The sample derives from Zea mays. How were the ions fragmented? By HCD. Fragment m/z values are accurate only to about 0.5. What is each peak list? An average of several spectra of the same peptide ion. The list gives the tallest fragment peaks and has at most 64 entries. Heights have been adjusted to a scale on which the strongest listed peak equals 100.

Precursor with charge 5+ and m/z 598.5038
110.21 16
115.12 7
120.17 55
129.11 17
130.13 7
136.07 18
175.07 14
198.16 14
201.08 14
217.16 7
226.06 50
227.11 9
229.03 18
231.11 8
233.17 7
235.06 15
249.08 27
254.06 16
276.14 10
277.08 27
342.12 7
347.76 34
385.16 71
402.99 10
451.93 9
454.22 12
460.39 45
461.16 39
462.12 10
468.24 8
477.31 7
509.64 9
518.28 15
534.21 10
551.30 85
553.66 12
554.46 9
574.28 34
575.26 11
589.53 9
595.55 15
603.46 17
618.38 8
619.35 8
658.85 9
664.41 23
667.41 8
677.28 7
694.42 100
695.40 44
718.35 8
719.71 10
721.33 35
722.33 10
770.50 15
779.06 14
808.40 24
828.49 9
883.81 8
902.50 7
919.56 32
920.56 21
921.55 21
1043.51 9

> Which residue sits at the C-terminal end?
Arginine (R).

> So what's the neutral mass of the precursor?
The expression (m/z − 1.00728) × 5 evaluates to 2987.483 Da.

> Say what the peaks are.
[(120.17, "immonium F"), (226.06, "b2"), (461.16, "y4"), (721.33, "y6"), (574.28, "y5"), (664.41, "y11^2"), (229.03, "y2-NH3"), (603.46, "b11^2"), (518.28, "b9^2"), (198.16, "a2"), (779.06, "y13^2"), (175.07, "y1"), (553.66, "b10^2"), (575.26, "y5 iso1"), (722.33, "y6 iso1"), (462.12, "y4 iso1"), (1043.51, "y9"), (828.49, "y14^2"), (667.41, "b12^2"), (231.11, "y4^2"), (902.50, "b8-H2O")]

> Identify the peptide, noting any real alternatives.
KPMIPHSEDAVQVTQHFANHFISQAR
Probability correct: 0.99

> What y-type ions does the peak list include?
y1, y4, y5, y6, y9, y11, y13 and y14.

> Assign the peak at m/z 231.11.
m/z 231.11 is y4^2: the last 4 residues (SQAR), charge 2+.

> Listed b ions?
b2, b9, b10, b11 and b12.